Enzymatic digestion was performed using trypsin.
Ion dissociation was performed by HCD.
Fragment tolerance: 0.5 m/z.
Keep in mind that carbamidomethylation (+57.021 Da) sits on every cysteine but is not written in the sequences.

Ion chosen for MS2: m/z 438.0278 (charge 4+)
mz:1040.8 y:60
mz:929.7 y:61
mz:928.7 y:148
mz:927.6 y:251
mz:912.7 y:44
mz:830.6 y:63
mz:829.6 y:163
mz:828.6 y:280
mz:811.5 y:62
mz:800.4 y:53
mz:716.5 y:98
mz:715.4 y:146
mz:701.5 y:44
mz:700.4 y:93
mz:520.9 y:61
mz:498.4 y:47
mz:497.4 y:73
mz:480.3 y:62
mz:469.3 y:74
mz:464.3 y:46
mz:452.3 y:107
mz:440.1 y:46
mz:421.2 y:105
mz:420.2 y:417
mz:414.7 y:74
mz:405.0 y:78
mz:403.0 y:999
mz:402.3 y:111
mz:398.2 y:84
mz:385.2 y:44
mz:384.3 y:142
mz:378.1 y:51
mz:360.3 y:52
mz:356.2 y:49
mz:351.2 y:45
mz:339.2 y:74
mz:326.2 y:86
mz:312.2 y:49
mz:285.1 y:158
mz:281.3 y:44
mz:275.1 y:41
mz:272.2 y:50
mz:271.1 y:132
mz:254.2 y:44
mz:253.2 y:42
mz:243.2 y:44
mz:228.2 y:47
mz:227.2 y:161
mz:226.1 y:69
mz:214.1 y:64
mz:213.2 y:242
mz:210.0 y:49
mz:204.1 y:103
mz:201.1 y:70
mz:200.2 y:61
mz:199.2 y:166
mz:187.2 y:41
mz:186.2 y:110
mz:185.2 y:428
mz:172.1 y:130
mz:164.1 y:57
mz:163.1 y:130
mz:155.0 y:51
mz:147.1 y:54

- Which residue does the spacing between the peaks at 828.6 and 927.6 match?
  With a residue mass of 99.1, valine (V) matches the gap of 99.0.

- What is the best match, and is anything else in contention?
  LLGNVLVIVLARHFGK [99%]

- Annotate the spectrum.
  y1	147.1
y2	204.1
y3	351.2
y6	715.4
y7	828.6
y8	927.6
y8++	464.3
y9	1040.8
y9++	520.9
b2	227.2
b4	398.2
b5	497.4
b13++	700.4
y7-NH3	811.5
b5-NH3	480.3
b8-H2O++	403.0
b9-H2O++	452.3
a2	199.2
a5	469.3
y7 M+1	829.6
y8 M+1	928.7